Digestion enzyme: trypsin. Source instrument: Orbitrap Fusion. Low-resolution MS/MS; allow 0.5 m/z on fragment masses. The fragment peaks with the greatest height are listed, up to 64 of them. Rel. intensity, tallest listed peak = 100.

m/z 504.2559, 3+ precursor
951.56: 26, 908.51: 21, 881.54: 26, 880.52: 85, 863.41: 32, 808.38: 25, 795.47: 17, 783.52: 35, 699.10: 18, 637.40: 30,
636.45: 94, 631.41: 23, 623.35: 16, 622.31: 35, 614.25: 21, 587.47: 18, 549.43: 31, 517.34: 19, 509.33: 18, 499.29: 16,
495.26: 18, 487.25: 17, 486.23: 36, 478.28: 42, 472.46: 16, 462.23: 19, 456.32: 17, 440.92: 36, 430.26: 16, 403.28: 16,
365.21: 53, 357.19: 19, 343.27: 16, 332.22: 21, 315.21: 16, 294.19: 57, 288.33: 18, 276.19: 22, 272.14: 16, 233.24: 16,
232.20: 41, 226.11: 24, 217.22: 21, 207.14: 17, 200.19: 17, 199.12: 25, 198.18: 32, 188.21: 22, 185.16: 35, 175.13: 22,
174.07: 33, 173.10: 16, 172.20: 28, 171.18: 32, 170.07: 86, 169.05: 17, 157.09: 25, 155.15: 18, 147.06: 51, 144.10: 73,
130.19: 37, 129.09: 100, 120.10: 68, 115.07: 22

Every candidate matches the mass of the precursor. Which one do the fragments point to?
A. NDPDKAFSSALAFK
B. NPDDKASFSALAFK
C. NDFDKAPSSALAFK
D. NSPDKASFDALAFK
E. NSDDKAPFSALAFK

E, NSDDKAPFSALAFK. Matches (b and y ions) = 8 for A, 9 for B, 8 for C, 8 for D and 13 for E.

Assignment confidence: 0.99
Annotated peaks:
- immonium F, 120.10
- y1-H2O, 129.09
- y1, 147.06
- a2, 174.07
- y2-H2O, 276.19
- y2, 294.19
- y3, 365.21
- y8^2+, 440.92
- y4, 478.28
- b10^2+, 517.34
- y5, 549.43
- b6-NH3, 614.25
- b6, 631.41
- y6, 636.45
- y6 iso1, 637.40
- y13^2+, 699.10
- y7, 783.52
- y8, 880.52
- y8 iso1, 881.54
- y9, 951.56